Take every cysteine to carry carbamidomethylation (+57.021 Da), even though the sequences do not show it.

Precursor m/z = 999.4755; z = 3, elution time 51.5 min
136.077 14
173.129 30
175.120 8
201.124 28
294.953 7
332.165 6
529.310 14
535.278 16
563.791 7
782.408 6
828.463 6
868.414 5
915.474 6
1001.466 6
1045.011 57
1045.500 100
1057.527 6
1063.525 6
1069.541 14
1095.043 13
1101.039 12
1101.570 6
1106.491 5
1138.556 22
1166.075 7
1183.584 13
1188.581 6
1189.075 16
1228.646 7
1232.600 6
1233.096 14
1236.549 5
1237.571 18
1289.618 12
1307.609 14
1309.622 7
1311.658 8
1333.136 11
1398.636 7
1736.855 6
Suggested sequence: TVMSNSTSVPAWQ(+0.98)WLAHVYQSQGMMR - 65% / TVMSNSTSVPAWQWLAHVYQ(+0.98)SQGMMR - 15% / TVMSNSTSVPAWQWLAHVYQSQ(+0.98)GMMR - 15%
Protein match: Superkiller complex protein 3 (SKIC3, Q6PGP7) | Protein's organism: Homo sapiens | Observed mass: 2995.405 Da
Identified fragments, assuming the first:
- 136.077: Y immonium
- 173.129: a2
- 175.120: y1
- 201.124: b2
- 332.165: b3
- 868.414: y14++
- 1045.500: y17++
- 1057.527: b11-H2O
- 1095.043: y18++
- 1138.556: y19++
- 1189.075: y20++
- 1232.600: y21++
- 1233.096: y21++ M+1
- 1236.549: y10
- 1289.618: y22++
- 1307.609: y11
- 1333.136: y23++
- 1398.636: y24++

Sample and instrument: The sample was prepared from Homo sapiens. The proteins had been digested by trypsin. Fragmented using HCD.